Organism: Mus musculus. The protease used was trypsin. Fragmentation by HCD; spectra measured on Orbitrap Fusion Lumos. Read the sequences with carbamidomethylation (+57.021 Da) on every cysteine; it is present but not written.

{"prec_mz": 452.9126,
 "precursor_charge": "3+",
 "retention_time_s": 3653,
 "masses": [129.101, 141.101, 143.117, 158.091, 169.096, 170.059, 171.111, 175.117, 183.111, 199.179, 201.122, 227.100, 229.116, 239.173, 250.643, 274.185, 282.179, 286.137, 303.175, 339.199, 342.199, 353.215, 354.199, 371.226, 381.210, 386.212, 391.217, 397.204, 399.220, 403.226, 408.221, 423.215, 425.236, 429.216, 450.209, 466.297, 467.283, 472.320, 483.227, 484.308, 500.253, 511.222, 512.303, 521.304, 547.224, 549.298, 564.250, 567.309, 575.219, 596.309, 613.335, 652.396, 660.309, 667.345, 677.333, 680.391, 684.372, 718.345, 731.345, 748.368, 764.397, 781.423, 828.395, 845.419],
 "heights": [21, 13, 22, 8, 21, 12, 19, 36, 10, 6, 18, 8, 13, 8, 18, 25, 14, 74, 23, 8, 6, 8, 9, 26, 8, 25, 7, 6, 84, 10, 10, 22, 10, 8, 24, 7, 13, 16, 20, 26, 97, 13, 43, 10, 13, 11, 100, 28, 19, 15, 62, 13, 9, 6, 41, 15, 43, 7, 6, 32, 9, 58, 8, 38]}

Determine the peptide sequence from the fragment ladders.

Precursor neutral mass is 1355.716 Da (m/z 452.9126, charge state 3+).

y ions, from the C-terminus, starting at water plus a proton (19.018):
y1 175.117: +156.099 = R
y2 303.175: +128.058 = Q
y3 450.209: +147.034 = M(+15.99)
y4 564.250: +114.041 = N
y5 677.333: +113.083 = L/I
y6 748.368: +71.035 = A
y7 845.419: +97.051 = P
From the last y ion up to MH+: 511.30 = residues not identified by this step

From the N-terminus, the b series, with one proton (1.007) as its origin:
b2 171.111: +170.104 = maybe A + V, or G + L/I; order not shown
b4 399.220: +228.109 = maybe D + L/I, or E + V, or M + P; order not shown
b5 512.303: +113.083 = L/I
b7 680.391: +168.088 = maybe A + P; order not shown

From these steps alone: [170.104 Da][228.109 Da]LPALNM[Oxidation]QR. Read L as L or I.

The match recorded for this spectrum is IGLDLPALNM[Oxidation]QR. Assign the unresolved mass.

The gap of 170.104 is IG, calculated 170.106.
The gap of 228.109 is LD, calculated 228.111.
The peptide's calculated mass is 1355.723 Da.

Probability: 98%
What each peak is: y(1) = 175.117, y(2) = 303.175, y(3) = 450.209, y(4) = 564.250, y(5) = 677.333, y(6) = 748.368, y(7) = 845.419, y(7)++ = 423.215, b(2) = 171.111, b(4) = 399.220, b(5) = 512.303, b(7) = 680.391, y(1)-NH3 = 158.091, y(3)-CH4SO = 386.212, y(4)-CH4SO = 500.253, y(4)-NH3 = 547.224, y(5)-CH4SO = 613.335, y(5)-NH3 = 660.309, y(6)-CH4SO = 684.372, y(6)-NH3 = 731.345, y(7)-CH4SO = 781.423, y(7)-NH3 = 828.395, y(7)-CH4SO++ = 391.217, b(4)-H2O = 381.210, a(2) = 143.117, a(4) = 371.226, a(5) = 484.308, a(7) = 652.396, int. LPA = 282.179, int. GLD = 286.137, int. LDL = 342.199, int. DLPA = 397.204